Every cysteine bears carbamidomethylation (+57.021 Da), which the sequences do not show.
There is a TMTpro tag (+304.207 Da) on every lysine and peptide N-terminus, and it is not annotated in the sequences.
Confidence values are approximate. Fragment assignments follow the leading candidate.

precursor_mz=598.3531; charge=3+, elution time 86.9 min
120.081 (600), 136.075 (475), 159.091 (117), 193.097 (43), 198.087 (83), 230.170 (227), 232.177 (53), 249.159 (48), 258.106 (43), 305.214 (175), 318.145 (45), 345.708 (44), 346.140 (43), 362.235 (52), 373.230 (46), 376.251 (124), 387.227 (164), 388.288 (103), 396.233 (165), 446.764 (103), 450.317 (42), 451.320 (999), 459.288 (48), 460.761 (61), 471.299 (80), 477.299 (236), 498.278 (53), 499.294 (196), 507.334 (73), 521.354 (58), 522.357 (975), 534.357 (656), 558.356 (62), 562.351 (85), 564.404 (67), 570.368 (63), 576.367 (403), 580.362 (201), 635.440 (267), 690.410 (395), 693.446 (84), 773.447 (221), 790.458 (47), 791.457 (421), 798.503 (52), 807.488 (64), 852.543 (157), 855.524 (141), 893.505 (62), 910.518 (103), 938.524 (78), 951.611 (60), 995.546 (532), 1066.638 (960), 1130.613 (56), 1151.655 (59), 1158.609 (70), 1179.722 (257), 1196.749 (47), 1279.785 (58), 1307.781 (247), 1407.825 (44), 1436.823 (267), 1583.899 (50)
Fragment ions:
- y1+ +K, 451.320
- y2+ +A, 522.357
- y3+ +I, 635.440
- y4+ +Y, 798.503
- y5+ +G, 855.524
- b1+ +A, 376.251
- b2+ +T, 477.299
- b3+ +V, 576.367
- b4+ +N, 690.410
- b5+ +T, 791.457
- b6+ +F, 938.524
- b7+ +G, 995.546
- b8+ +Y, 1158.609
- b2-H2O+, 459.288
- b3-H2O+, 558.356
- b5-H2O+, 773.447
- a8+, 1130.613
- imm. F, 120.081
- imm. Y, 136.075
- intact tag, 305.214
Proposed peptide: ATVNTFGYIAK
Conf.: firm
Mods: only the fixed ones; Elemental formula: C71[13C]14H135N15[15N]4O22; Calculated monoisotopic mass: 1792.0380 Da; Mass error: -0.3 ppm; Backbone bonds with an ion: 10 of 10; Protein match: Splicing factor 3B subunit 1 (Sf3b1, Q99NB9); Position in protein: 1076-1086; Observed mass: 1792.037 Da

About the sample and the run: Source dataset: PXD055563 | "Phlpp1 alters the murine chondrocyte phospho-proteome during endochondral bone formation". The sample is from Mus musculus. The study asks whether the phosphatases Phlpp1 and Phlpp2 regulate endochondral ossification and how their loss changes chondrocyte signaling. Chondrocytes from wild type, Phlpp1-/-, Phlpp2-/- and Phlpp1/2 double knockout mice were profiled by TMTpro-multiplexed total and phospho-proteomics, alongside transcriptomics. Conditions of this sample: material: chondrocytes; extract: total protein (unenriched); fraction: 04. Proteins were subjected to digestion with trypsin. Instrument: Orbitrap Fusion Lumos.